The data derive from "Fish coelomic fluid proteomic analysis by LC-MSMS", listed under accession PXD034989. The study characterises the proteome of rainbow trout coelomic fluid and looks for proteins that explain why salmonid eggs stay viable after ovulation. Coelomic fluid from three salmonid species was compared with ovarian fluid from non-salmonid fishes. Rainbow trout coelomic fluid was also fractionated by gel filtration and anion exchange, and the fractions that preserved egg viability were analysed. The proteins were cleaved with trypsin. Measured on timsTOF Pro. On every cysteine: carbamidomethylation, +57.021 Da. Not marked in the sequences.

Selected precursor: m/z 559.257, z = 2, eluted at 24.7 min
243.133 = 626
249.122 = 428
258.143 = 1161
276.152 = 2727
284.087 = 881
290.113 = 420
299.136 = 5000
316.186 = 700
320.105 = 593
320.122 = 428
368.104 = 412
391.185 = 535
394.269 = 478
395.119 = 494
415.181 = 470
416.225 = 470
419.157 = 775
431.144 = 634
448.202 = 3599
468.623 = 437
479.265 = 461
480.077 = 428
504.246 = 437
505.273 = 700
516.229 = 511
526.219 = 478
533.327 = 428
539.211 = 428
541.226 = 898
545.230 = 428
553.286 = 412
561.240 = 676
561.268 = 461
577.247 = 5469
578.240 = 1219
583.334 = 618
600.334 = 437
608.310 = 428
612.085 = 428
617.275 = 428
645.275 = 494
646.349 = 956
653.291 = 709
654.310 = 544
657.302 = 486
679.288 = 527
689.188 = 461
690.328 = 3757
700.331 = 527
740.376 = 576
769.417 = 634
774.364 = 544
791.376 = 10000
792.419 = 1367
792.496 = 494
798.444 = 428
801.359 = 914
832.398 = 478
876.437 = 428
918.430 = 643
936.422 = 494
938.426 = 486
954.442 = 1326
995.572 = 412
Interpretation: YYTLEGDEK (0.99)
Mods: none
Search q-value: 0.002
Neutral mass: 1116.499 Da
What each peak is: y7 = 791.376, y5 = 577.247, a2 = 299.136, y6 = 690.328, y4 = 448.202, y2 = 276.152, y8 = 954.442, y2-H2O = 258.143, int. LE = 243.133, y7-NH3 = 774.364, y3 = 391.185, y8-H2O = 936.422, int. LEGD = 415.181